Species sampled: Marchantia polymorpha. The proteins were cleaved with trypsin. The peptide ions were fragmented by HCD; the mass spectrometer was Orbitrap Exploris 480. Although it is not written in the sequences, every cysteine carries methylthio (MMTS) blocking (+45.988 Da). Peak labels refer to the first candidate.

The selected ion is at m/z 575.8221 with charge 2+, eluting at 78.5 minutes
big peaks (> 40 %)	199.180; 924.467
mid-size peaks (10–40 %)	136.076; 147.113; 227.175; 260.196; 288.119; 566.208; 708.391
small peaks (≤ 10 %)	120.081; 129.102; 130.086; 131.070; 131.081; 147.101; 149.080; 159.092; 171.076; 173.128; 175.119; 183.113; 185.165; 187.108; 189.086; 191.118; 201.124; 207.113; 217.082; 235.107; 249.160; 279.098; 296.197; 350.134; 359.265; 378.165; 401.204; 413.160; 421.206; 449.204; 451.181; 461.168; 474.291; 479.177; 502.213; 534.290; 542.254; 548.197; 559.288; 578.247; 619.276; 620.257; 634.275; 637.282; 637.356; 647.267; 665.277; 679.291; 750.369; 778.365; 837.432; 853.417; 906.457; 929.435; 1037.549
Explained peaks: 147.113: y1 +K, 260.196: y2 +L, 359.265: y3 +V, 474.291: y4 +D, 637.356: y5 +Y, 708.391: y6 +A, 837.432: y7 +E, 924.467: y8 +S, 1037.549: y9 +I, 227.175: b2 +LI, 129.102: y1-18, 130.086: y1-17, 906.457: y8-18, 296.197: b3-18, 199.180: a2, 173.128: int. IS-28, 183.113: int. IS-18, 189.086: int. SE-28, 201.124: int. IS, 207.113: int. AY-28, 217.082: int. SE, 235.107: int. AY, 279.098: int. YD, 288.119: int. SEA, 350.134: int. AYD, 378.165: int. YDV, 401.204: int. ISEA, 449.204: int. AYDV, 451.181: int. SEAY, 479.177: int. EAYD, 136.076: imm. Y
Assignment: LISEAYDVLK
Certainty: 0.99
PTMs: none; Chemical formula: C53H87N11O17; Intensity explained: 75%; Bond coverage: 9 of 9; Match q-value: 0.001; Precursor neutral mass: 1149.630 Da; Cleavage: one end was not made by the enzyme; Residues the ladder does not order: none